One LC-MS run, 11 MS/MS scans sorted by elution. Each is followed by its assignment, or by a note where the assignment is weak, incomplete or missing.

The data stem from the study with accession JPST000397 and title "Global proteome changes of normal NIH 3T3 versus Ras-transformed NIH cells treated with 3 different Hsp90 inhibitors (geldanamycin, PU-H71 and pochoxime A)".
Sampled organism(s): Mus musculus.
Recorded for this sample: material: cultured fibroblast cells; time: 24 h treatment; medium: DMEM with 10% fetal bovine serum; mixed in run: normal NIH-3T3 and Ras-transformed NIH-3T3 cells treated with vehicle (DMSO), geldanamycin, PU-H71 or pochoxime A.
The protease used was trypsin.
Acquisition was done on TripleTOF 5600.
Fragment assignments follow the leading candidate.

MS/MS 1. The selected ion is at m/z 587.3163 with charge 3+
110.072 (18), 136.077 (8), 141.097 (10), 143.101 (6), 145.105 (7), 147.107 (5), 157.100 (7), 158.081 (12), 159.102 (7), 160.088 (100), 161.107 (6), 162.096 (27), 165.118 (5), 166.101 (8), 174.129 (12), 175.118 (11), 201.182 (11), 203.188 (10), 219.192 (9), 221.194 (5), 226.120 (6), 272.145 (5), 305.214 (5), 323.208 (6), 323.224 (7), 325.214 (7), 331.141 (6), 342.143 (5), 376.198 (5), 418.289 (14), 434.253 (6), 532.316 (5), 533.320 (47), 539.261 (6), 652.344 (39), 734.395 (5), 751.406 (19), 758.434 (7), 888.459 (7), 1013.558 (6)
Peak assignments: 175.118 -> y1 +R; 376.198 -> y3 +SN; 539.261 -> y4 +Y; 652.344 -> y5 +L; 751.406 -> y6 +V; 888.459 -> y7 +H; 418.289 -> b1 +[iTRAQ8plex]-L; 533.320 -> b2 +D; 758.434 -> b4 +PQ; 734.395 -> y6-NH3; 110.072 -> immonium H; 136.077 -> immonium Y
Candidate peptides:
* [iTRAQ8plex]-LDPQNHVLYSNR, very strong, 99%
PTMs: an iTRAQ 8-plex tag on the N-terminus
Mass error: -2.8 ppm
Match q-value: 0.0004
Protein: Stress-induced-phosphoprotein 1 (Stip1, Q60864)
Position in protein: 33-44
Organism: Mus musculus
Residues whose order the peaks leave open: P3-Q4, S10-N11

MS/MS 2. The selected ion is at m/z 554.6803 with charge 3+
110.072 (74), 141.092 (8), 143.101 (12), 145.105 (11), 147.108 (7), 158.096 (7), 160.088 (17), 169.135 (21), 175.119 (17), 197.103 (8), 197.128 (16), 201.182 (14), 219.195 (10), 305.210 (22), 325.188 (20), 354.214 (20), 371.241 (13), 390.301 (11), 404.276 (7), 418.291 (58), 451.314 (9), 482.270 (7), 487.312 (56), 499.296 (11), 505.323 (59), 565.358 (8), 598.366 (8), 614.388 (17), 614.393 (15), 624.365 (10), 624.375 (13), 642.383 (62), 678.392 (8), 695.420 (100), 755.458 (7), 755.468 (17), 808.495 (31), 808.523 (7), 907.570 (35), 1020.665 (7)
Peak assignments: 175.119 -> y1 +R; 371.241 -> y3 +PV; 499.296 -> y4 +Q; 598.366 -> y5 +V; 695.420 -> y6 +P; 808.495 -> y7 +L; 907.570 -> y8 +V; 1020.665 -> y9 +L; 418.291 -> b1 +[iTRAQ8plex]-I; 505.323 -> b2 +S; 642.383 -> b3 +H; 755.468 -> b4 +L; 354.214 -> y3-NH3; 482.270 -> y4-NH3; 678.392 -> y6-NH3; 487.312 -> b2-H2O; 624.375 -> b3-H2O; 390.301 -> a1; 614.393 -> a3; 169.135 -> internal PV-CO; 197.128 -> internal PV; 325.188 -> internal PVQ; 110.072 -> immonium H; 305.210 -> tag ion
Candidate peptides:
* [iTRAQ8plex]-ISHLVLPVQPVR, very strong, 99%
PTMs: an iTRAQ 8-plex tag on the N-terminus
Mass error: -6.3 ppm
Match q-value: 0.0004
Protein: Torsin-1A-interacting protein 2 (Tor1aip2, Q8BYU6)
Position in protein: 482-493
Organism: Mus musculus
Residues whose order the peaks leave open: P10-V11

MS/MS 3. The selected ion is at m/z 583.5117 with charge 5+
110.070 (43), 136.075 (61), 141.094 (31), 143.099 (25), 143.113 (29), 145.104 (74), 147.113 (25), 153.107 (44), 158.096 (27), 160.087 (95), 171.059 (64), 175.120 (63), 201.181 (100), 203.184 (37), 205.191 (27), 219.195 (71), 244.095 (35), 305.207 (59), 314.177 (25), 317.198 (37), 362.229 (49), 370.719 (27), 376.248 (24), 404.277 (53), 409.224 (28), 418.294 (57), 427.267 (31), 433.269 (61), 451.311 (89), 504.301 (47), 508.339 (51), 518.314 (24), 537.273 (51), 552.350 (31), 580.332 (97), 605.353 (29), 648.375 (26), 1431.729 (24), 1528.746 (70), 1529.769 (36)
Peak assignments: 451.311 -> y1 +K[iTRAQ8plex]; 362.229 -> b1 +[iTRAQ8plex]-G; 433.269 -> b2 +A; 314.177 -> b4^2+ +HG; 370.719 -> b5^2+ +I; 427.267 -> b6^2+ +I; 110.070 -> immonium H; 136.075 -> immonium Y
Candidate peptides:
* [iTRAQ8plex]-GAHGIIVVYDVTDQESFNNVK[iTRAQ8plex], strong, 90%
PTMs: an iTRAQ 8-plex tag on the N-terminus and an iTRAQ 8-plex tag on K21
Mass error: -9.3 ppm
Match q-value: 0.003
Protein: Ras-related protein Rab-1A (Rab1a, P62821)
Position in protein: 83-103
Organism: Mus musculus
Residues whose order the peaks leave open: H3-G4, V7-V20

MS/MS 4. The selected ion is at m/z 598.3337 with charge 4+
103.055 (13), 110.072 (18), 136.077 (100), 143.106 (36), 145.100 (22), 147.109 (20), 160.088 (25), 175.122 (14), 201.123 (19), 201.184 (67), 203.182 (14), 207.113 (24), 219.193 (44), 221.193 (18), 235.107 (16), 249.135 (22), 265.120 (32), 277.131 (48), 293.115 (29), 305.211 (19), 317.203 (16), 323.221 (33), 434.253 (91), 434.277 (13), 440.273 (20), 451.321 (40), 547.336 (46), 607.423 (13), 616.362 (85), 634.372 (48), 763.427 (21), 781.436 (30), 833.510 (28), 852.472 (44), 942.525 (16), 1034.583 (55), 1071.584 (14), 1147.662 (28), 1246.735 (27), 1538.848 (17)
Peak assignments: 833.510 -> y4; 1034.583 -> y6 +SN; 1147.662 -> y7 +L; 1246.735 -> y8 +V; 1538.848 -> y10 +YE; 434.253 -> b1 +[iTRAQ8plex]-E; 547.336 -> b2 +I; 634.372 -> b3 +S; 781.436 -> b4 +F; 852.472 -> b5 +A; 616.362 -> b3-H2O; 763.427 -> b4-H2O; 201.123 -> internal IS; 207.113 -> internal SF-CO; 235.107 -> internal SF; 136.077 -> immonium Y; 305.211 -> tag ion
Candidate peptides:
* [iTRAQ8plex]-EISFAYEVLSNPEK[iTRAQ8plex]R, very strong, 99%
PTMs: an iTRAQ 8-plex tag on the N-terminus and an iTRAQ 8-plex tag on K14
Mass error: -1.9 ppm
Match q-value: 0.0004
Protein: DnaJ homolog subfamily A member 2 (Dnaja2, Q9QYJ0)
Position in protein: 49-63
Organism: Mus musculus
Residues whose order the peaks leave open: Y6-E7, S10-N11, P12-R15

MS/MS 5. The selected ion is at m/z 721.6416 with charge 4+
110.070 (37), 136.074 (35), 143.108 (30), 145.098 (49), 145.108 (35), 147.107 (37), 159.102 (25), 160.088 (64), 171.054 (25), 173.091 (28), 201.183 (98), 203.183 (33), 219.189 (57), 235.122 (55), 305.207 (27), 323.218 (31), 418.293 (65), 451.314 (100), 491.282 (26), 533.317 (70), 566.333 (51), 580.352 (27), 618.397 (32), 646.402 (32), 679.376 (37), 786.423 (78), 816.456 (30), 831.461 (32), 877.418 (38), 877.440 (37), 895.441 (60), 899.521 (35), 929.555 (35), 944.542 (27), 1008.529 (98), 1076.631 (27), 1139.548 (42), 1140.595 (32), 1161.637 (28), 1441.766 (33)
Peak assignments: 451.314 -> y1 +K[iTRAQ8plex]; 566.333 -> y2 +D; 786.423 -> y4 +GY; 899.521 -> y5 +I; 816.456 -> y12^2+; 418.293 -> b1 +[iTRAQ8plex]-L; 679.376 -> b3 +M[Oxidation]N; 895.441 -> b5 +ES; 1008.529 -> b6 +L; 1139.548 -> b7 +M; 877.440 -> b5-H2O; 110.070 -> immonium H; 136.074 -> immonium Y
Candidate peptides:
* [iTRAQ8plex]-LM[Oxidation]NESLMLVTALNPHIGYDK[iTRAQ8plex], strong, 90%
PTMs: an iTRAQ 8-plex tag on the N-terminus, oxidation on M2 and an iTRAQ 8-plex tag on K20
Mass error: -4.2 ppm
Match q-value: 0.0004
Residues whose order the peaks leave open: M2-N3, E4-S5, V9-H15, G17-Y18

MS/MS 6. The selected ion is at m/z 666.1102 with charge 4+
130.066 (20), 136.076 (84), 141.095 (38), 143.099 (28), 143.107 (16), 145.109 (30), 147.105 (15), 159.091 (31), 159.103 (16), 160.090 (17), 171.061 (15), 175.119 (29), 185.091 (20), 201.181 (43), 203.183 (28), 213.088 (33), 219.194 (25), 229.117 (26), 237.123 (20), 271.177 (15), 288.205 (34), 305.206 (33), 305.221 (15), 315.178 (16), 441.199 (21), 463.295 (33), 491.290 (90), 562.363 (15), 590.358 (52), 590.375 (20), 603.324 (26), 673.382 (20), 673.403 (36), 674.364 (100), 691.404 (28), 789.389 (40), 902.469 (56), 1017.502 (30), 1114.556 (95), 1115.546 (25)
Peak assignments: 175.119 -> y1 +R; 288.205 -> y2 +L; 603.324 -> y4 +WE; 674.364 -> y5 +A; 789.389 -> y6 +D; 902.469 -> y7 +I; 1017.502 -> y8 +D; 1114.556 -> y9 +P; 491.290 -> b1 +[iTRAQ8plex]-W; 590.358 -> b2 +V; 691.404 -> b3 +T; 271.177 -> y2-NH3; 673.403 -> b3-H2O; 463.295 -> a1; 562.363 -> a2; 185.091 -> internal PD-CO; 213.088 -> internal PD; 229.117 -> internal DI; 441.199 -> internal PDID; 136.076 -> immonium Y; 159.091 -> immonium W
Candidate peptides:
* [iTRAQ8plex]-WVTYFNK[iTRAQ8plex]PDIDAWELR, very strong, 99%
PTMs: an iTRAQ 8-plex tag on the N-terminus and an iTRAQ 8-plex tag on K7
Mass error: -3.6 ppm
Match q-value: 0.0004
Protein: Cytochrome c oxidase subunit 5A, mitochondrial (Cox5a, P12787)
Position in protein: 52-67
Organism: Mus musculus
Residues whose order the peaks leave open: Y4-K7, W13-E14

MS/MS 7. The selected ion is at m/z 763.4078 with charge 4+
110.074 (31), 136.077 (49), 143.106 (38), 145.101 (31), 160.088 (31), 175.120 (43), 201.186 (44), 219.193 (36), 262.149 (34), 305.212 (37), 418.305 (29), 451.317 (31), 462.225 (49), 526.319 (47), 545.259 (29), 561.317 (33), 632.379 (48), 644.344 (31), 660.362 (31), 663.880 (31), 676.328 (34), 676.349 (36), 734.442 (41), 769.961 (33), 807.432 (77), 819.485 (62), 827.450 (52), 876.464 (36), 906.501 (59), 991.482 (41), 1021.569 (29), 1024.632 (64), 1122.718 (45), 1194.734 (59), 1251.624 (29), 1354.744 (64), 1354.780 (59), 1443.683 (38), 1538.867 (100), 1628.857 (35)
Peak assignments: 451.317 -> y1 +K[iTRAQ8plex]; 827.450 -> y4 +FDN; 418.305 -> b1 +[iTRAQ8plex]-I; 1443.683 -> b9; 644.344 -> b3-NH3; 110.074 -> immonium H; 305.212 -> tag ion
Candidate peptides:
* [iTRAQ8plex]-IDQLEC[Carbamidomethyl]DHQLIQEALIFDNK[iTRAQ8plex], weak, 60%

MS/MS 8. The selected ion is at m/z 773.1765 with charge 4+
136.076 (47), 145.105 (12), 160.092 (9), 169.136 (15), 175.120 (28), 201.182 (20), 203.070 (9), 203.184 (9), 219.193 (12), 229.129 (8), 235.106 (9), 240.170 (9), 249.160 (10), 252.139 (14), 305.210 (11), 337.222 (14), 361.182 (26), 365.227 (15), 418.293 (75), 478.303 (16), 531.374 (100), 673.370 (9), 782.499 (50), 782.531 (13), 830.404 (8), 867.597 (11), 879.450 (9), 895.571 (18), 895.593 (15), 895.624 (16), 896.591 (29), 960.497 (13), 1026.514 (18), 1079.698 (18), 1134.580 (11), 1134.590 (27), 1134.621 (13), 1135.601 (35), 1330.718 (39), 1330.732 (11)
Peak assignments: 175.120 -> y1 +R; 361.182 -> y3 +AD; 1134.621 -> y7; 1330.732 -> y9 +PV; 418.293 -> b1 +[iTRAQ8plex]-I; 531.374 -> b2 +L; 782.499 -> b5 +PPG; 895.593 -> b6 +L; 1079.698 -> b8 +LA; 867.597 -> a6; 235.106 -> internal AY; 478.303 -> internal PPGLL; 960.497 -> internal PEK[iTRAQ8plex]DAD; 136.076 -> immonium Y; 305.210 -> tag ion
Candidate peptides:
* [iTRAQ8plex]-ILPPGLLAYLDSSDPVPEK[iTRAQ8plex]DADR, strong, 90%
PTMs: an iTRAQ 8-plex tag on the N-terminus and an iTRAQ 8-plex tag on K19
Mass error: -4.4 ppm
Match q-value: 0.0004
Protein: DnaJ heat shock protein family (Hsp40) member C13 (Dnajc13, D4AFX7)
Position in protein: 655-677
Organism: Mus musculus
Residues whose order the peaks leave open: P3-G5, L7-A8, Y9-D14, P15-V16, P17-D20, A21-D22

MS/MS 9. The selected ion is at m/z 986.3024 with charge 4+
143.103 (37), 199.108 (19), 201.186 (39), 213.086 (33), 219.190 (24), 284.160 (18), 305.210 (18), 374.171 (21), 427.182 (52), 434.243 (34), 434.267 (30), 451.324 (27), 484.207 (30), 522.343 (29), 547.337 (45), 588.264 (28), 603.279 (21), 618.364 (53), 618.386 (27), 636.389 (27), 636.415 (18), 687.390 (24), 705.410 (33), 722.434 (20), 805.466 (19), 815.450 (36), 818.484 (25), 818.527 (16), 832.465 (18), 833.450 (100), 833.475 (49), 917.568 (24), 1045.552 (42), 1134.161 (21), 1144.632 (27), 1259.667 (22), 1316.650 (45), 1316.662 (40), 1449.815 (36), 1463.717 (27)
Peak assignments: 451.324 -> y1 +K[iTRAQ8plex]; 636.389 -> y3 +NA; 1449.815 -> y10; 1134.161 -> y16^2+; 547.337 -> b2 +[iTRAQ8plex]-EL; 618.386 -> b3 +A; 705.410 -> b4 +S; 833.475 -> b5 +Q; 1045.552 -> b7 +PD; 1144.632 -> b8 +V; 1259.667 -> b9 +D; 1316.662 -> b10 +G; 1463.717 -> b11 +F; 687.390 -> b4-H2O; 815.450 -> b5-H2O; 374.171 -> internal PEF; 427.182 -> internal PDVD; 484.207 -> internal PDVDG; 588.264 -> internal PEFVD
Candidate peptides:
* [iTRAQ8plex]-ELASQPDVDGFLVGGASLK[iTRAQ8plex]PEFVDIINAK[iTRAQ8plex], strong, 90%
PTMs: an iTRAQ 8-plex tag on the N-terminus, an iTRAQ 8-plex tag on K19 and an iTRAQ 8-plex tag on K29
Mass error: -2.9 ppm
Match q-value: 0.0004
Protein: Triosephosphate isomerase (Tpi1, P17751)
Position in protein: 220-248
Organism: Mus musculus
Residues whose order the peaks leave open: E1-L2, P6-D7, L12-V13, G14-K19, P20-I26, N27-A28

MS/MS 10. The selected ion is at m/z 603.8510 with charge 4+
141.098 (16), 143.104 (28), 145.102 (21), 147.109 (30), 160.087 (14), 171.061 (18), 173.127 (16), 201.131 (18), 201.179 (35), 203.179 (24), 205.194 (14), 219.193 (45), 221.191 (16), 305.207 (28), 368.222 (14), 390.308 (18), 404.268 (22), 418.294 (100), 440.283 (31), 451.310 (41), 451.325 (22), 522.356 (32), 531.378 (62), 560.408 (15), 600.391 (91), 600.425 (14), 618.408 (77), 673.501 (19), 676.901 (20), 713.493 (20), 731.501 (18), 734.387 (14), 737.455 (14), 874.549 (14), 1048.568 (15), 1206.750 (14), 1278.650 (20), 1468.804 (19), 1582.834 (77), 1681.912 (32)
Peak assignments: 451.325 -> y1 +K[iTRAQ8plex]; 522.356 -> y2 +A; 676.901 -> y9^2+; 1582.834 -> y11 +DD; 1681.912 -> y12 +V; 418.294 -> b1 +[iTRAQ8plex]-L; 531.378 -> b2 +L; 618.408 -> b3 +S; 731.501 -> b4 +L; 874.549 -> y5-H2O; 600.391 -> b3-H2O; 713.493 -> b4-H2O; 390.308 -> a1
Candidate peptides:
* [iTRAQ8plex]-LLSLVDDEAFIRDVAK[iTRAQ8plex], very strong, 99%
PTMs: an iTRAQ 8-plex tag on the N-terminus and an iTRAQ 8-plex tag on K16
Mass error: -5.6 ppm
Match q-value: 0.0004
Protein: Glycogen phosphorylase, brain form (Pygb, Q8CI94)
Position in protein: 522-537
Organism: Mus musculus
Residues whose order the peaks leave open: E8-V14

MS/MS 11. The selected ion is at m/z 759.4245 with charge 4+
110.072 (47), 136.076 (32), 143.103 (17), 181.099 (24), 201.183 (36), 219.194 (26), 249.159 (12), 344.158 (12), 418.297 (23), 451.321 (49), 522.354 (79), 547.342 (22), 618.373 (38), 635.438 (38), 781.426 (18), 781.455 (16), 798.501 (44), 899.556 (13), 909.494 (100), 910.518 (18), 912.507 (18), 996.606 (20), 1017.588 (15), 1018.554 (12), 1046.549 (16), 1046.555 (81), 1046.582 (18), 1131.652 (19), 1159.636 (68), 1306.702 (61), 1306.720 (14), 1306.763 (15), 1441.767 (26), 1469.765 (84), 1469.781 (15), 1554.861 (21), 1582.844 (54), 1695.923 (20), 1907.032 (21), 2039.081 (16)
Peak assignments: 451.321 -> y1 +K[iTRAQ8plex]; 522.354 -> y2 +A; 635.438 -> y3 +L; 798.501 -> y4 +Y; 899.556 -> y5 +T; 996.606 -> y6 +P; 418.297 -> b1 +[iTRAQ8plex]-L; 547.342 -> b2 +E; 618.373 -> b3 +A; 781.426 -> b4 +Y; 909.494 -> b5 +Q; 1046.555 -> b6 +H; 1159.636 -> b7 +L; 1306.702 -> b8 +F; 1469.765 -> b9 +Y; 1582.844 -> b10 +L; 1695.923 -> b11 +L; 912.507 -> b12^2+ +Q; 2039.081 -> b14 +TN; 1907.032 -> b13-H2O; 1018.554 -> a6; 1441.767 -> a9; 1554.861 -> a10; 344.158 -> internal QTN; 110.072 -> immonium H; 136.076 -> immonium Y
Candidate peptides:
* [iTRAQ8plex]-LEAYQHLFYLLQTNPTYLAK[iTRAQ8plex], very strong, 99%
PTMs: an iTRAQ 8-plex tag on the N-terminus and an iTRAQ 8-plex tag on K20
Mass error: -3.3 ppm
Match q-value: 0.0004
Protein: Ras GTPase-activating-like protein IQGAP1 (Iqgap1, Q9JKF1)
Position in protein: 969-988
Organism: Mus musculus
Residues whose order the peaks leave open: T13-N14